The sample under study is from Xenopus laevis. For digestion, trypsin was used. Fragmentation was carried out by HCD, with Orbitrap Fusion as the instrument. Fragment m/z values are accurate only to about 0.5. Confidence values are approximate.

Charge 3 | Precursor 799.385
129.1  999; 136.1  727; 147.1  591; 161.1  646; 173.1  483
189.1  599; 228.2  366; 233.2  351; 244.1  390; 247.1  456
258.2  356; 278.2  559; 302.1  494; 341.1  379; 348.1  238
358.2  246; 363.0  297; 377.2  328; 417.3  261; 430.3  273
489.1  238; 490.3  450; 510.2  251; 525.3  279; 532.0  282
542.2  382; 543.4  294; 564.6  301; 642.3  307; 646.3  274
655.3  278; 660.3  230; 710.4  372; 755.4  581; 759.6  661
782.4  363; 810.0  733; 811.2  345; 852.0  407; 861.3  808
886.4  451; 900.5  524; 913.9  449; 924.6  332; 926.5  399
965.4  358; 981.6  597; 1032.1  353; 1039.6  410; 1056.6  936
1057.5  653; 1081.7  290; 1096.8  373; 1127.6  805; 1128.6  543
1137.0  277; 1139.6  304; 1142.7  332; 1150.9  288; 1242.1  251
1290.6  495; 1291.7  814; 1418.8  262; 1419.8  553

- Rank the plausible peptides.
  STMDNQTTVQYAGLMHQLVMK [99%]

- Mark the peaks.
  129.1 y1-H2O
1056.6 y9
861.3 b8-H2O
1127.6 y10
810.0 y14^2
136.1 Imm-Y
759.6 y13^2
1057.5 y9 isotope
161.1 a2
189.1 b2
981.6 y17^2
147.1 y1
755.4 y6
278.2 y2
1128.6 y10 isotope
1290.6 y11
302.1 b3-H2O
886.4 y7
490.3 y4
924.6 y16^2
377.2 y3
564.6 y10^2
646.3 y11^2
1418.8 y12